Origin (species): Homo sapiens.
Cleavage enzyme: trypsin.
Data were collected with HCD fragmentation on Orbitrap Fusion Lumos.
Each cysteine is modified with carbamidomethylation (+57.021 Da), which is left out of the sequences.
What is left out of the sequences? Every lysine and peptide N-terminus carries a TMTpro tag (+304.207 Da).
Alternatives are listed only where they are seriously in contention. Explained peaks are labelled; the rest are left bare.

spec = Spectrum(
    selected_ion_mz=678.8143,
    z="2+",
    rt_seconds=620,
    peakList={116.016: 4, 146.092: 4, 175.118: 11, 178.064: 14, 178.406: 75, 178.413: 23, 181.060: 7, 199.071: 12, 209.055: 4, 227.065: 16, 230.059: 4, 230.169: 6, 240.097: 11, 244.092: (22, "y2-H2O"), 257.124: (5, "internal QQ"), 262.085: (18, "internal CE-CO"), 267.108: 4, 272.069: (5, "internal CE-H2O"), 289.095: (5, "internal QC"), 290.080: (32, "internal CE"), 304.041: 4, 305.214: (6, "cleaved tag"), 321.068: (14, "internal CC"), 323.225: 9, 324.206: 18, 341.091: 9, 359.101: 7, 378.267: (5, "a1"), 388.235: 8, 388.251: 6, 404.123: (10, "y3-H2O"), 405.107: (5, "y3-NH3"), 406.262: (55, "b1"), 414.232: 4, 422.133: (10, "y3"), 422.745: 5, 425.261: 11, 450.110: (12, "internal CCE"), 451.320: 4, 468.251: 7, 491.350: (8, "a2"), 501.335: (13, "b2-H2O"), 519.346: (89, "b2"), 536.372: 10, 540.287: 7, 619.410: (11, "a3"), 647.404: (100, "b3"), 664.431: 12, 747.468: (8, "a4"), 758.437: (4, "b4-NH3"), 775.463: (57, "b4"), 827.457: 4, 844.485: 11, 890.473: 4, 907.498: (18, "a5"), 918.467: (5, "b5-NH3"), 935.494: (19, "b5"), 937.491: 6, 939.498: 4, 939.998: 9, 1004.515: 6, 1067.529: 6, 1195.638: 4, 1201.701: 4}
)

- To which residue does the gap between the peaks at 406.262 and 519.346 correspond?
  The observed gap, 113.084, agrees with the residue mass of leucine or isoleucine (L/I), 113.084.

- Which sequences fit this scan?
  TIQQCCEN
Reliability: confident

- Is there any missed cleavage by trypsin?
  None were missed.